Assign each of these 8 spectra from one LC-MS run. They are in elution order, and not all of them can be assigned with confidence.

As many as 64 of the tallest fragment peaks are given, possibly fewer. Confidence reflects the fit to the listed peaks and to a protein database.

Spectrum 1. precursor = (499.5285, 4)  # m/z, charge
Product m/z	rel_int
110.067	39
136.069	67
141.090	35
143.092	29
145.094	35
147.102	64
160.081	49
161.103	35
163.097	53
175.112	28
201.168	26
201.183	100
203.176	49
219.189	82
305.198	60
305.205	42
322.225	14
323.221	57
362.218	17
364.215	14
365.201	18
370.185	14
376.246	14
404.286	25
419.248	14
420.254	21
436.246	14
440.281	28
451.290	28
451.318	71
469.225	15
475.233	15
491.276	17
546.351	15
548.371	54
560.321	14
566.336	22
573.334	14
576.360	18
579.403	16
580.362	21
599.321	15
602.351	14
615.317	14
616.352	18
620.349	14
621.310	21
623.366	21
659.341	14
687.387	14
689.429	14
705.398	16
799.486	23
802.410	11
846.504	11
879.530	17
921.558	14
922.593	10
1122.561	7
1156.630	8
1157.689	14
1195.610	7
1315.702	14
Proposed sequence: [iTRAQ8plex]-AGIYDEYITVDK[iTRAQ8plex]
Posterior probability: 50%
Alternative assignments: none of these 50%
Assignments:
y1 451.318
y2 566.336
y5 879.530
y5 2+ 440.281
b1 376.246
b3 546.351

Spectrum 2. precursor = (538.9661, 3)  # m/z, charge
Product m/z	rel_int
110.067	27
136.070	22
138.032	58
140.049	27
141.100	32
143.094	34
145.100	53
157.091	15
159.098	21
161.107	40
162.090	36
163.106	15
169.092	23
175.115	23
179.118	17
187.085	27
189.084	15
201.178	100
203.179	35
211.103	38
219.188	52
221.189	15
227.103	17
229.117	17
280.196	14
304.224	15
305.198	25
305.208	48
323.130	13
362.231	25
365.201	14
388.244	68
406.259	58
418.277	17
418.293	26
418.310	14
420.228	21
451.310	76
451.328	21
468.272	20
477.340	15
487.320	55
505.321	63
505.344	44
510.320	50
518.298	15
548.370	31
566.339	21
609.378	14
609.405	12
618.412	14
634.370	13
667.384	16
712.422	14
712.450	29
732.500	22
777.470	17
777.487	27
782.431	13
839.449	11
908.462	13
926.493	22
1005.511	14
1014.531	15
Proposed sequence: [iTRAQ8plex]-LSLTNDTDK[iTRAQ8plex]
Posterior probability: 75%
Alternative assignments: none of these 25%
Assignments:
y1 451.310
y2 566.339
y3 667.384
b1 418.293
b2 505.321
b3 618.412
b2-H2O 487.320
a2 477.340
tag ion 305.208

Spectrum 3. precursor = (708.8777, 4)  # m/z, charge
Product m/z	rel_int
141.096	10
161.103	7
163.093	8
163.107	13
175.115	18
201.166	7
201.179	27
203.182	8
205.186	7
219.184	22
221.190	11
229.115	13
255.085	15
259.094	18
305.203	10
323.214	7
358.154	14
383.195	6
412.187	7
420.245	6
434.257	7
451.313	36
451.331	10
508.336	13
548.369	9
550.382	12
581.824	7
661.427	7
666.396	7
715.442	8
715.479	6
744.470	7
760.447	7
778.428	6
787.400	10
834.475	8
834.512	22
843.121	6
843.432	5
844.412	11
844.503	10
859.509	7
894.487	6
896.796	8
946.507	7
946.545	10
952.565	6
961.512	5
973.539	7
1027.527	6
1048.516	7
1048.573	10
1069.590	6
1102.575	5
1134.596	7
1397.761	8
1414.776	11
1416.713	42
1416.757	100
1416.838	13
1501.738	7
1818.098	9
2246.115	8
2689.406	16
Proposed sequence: not identified

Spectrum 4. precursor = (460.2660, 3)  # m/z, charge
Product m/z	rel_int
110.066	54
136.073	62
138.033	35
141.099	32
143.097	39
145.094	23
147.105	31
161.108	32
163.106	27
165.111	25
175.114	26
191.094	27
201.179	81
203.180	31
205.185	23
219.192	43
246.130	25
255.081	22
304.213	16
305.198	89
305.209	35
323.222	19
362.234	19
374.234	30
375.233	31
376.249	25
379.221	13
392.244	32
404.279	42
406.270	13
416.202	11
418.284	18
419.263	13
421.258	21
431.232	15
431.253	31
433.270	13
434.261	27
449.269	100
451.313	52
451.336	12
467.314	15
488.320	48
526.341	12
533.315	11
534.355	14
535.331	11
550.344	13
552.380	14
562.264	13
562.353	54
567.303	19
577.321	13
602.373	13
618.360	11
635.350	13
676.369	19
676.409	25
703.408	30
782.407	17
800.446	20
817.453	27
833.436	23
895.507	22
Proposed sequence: [iTRAQ8plex]-SGINTNLLSR
Posterior probability: 85%
Alternative assignments: none of these 15%
Assignments:
y3 375.233
y4 488.320
y5 602.373
y6 703.408
y7 817.453
b1 392.244
b2 449.269
b3 562.353
b2-H2O 431.253
a3 534.355

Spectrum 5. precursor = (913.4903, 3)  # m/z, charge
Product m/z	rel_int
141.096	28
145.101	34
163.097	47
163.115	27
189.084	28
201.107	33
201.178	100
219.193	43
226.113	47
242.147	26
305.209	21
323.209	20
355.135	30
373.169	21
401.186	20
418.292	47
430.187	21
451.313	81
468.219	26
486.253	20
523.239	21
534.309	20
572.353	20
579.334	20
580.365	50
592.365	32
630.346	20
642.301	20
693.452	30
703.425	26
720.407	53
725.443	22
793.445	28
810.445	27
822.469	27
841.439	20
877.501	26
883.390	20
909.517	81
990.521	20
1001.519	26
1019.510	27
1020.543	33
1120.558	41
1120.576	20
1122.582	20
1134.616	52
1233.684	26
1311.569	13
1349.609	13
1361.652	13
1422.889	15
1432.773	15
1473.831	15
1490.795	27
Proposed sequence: [iTRAQ8plex]-ISSQPSDTLQENPQSELEK[iTRAQ8plex]
Posterior probability: 99%
Assignments:
y1 451.313
y2 580.365
y3 693.452
y5 909.517
y7 1134.616
b1 418.292
b3 592.365
b4 720.407
b8 1120.576
b9 1233.684
y6-NH3 1020.543
b7-H2O 1001.519

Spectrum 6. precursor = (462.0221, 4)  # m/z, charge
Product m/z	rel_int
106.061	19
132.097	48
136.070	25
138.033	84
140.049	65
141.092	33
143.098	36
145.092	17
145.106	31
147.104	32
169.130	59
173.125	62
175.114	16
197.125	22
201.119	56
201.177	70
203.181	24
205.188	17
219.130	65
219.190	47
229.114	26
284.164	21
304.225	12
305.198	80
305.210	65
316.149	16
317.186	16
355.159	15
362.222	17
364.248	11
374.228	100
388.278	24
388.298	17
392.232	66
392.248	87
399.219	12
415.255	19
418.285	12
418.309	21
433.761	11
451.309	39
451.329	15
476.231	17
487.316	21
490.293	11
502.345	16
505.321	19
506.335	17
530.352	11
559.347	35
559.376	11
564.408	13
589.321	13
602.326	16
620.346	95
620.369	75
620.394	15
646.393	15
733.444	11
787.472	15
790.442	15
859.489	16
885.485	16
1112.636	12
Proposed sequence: [iTRAQ8plex]-LDSIVQEYAAK[iTRAQ8plex]
Posterior probability: 30%
Alternative assignments: none of these 70%
Assignments:
y1 451.309
y5 885.485
y7 1112.636
b1 418.285
b3 620.346
b4 733.444
b3-H2O 602.326
a2 505.321
tag ion 305.210

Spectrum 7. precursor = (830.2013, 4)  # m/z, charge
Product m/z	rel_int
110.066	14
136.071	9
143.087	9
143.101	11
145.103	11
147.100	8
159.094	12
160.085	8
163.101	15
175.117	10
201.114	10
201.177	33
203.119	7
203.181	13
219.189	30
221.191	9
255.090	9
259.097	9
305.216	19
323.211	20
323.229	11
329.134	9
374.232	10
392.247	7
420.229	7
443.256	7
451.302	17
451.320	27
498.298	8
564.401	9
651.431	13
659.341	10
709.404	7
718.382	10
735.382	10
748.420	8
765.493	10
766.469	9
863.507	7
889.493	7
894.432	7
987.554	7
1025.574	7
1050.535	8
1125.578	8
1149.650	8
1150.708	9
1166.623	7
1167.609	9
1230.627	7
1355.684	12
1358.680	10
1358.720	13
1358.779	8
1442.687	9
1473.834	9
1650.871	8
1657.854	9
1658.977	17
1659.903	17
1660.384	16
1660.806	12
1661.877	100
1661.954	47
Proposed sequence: [iTRAQ8plex]-EK[iTRAQ8plex]NHNFFYELELELDHSIK[iTRAQ8plex]
Posterior probability: 60%
Alternative assignments: none of these 40%
Assignments:
y1 451.320
y2 564.401
y3 651.431
y5-H2O 2+ 443.256

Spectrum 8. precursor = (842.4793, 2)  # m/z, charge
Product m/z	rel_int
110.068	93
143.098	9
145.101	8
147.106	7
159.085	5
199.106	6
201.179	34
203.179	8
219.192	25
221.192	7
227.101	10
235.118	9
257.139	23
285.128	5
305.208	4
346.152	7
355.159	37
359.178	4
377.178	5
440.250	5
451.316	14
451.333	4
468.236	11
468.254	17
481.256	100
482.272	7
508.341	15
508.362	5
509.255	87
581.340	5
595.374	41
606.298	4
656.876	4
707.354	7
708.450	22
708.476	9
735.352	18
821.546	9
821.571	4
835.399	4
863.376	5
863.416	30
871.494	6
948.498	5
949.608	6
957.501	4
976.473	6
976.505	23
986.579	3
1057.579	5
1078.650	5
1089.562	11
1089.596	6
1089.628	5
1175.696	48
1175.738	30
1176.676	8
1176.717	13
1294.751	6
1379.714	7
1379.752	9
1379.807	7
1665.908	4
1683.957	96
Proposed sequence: [iTRAQ8plex]-DADEQTVGLK[iTRAQ8plex]
Posterior probability: 50%
Alternative assignments: none of these 50%
Assignments:
y1 451.316
y5 821.546
y6 949.608
y7 1078.650
b4 735.352
b5 863.416
a4 707.354
parent 1683.957

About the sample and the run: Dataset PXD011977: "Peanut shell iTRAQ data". The sample comes from Arachis hypogaea. iTRAQ-labelled peptides pooled, fractionated by high-pH (pH 9.8) reversed-phase HPLC on a Prominence system, fractions analysed on a TripleTOF 5600. The proteins had been digested by trypsin. Measurements were performed with TripleTOF 5600 as the instrument.